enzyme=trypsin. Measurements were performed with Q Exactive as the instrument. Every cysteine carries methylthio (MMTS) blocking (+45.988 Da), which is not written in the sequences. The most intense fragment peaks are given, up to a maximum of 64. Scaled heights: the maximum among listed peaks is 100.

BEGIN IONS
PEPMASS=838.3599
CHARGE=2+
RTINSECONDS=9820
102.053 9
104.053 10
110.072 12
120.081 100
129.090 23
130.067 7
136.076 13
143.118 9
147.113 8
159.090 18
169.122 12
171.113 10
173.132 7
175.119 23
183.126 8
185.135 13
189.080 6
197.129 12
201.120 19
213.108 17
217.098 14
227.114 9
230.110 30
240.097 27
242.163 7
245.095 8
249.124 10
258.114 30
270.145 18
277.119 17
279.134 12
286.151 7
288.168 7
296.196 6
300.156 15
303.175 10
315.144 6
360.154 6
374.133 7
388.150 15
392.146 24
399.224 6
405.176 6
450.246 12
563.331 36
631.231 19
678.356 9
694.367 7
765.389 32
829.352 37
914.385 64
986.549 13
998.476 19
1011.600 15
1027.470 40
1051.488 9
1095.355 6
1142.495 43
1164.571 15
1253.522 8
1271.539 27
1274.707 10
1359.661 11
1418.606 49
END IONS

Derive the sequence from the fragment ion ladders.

The precursor m/z of 838.3599 at charge 2+ translates to a neutral mass of 1674.705 Da.

y ladder as read from the C-terminus, with water plus a proton (19.018) as the base:
y1 175.119: +156.101 = R
y2 303.175: +128.056 = Q
y3 450.246: +147.071 = F
y4 563.331: +113.085 = L/I
y5 678.356: +115.025 = D
y6 765.389: +87.033 = S
y7 914.385: +148.996 = C(+45.99)
y8 1027.470: +113.085 = L/I
y9 1142.495: +115.025 = D
y10 1271.539: +129.044 = E
y11 1418.606: +147.067 = F
Delta (MH+ - last y): 257.11 = possibly A + W, or E + Q (order not shown)

From these steps alone: [257.11]FEDLCSDLFQR. L is written for L/I.

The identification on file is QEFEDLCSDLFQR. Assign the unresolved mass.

QE weighs 257.101, for the gap of 257.11.
Peptide mass: 1674.702 Da (calculated).

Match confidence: very high, 99%
Fragment ions: 175.12 [y1] | 303.18 [y2] | 450.25 [y3] | 563.33 [y4] | 678.36 [y5] | 765.39 [y6] | 914.39 [y7] | 1027.47 [y8] | 1142.50 [y9] | 1271.54 [y10] | 1418.61 [y11] | 405.18 [b3] | 286.15 [y2-NH3] | 1253.52 [y10-H2O] | 240.10 [b2-H2O] | 388.15 [b3-NH3] | 631.23 [b5-H2O] | 829.35 [parent-H2O 2+] | 249.12 [internal-EF-CO] | 277.12 [internal-EF] | 374.13 [internal-FED-H2O] | 392.15 [internal-FED] | 120.08 [Imm-F]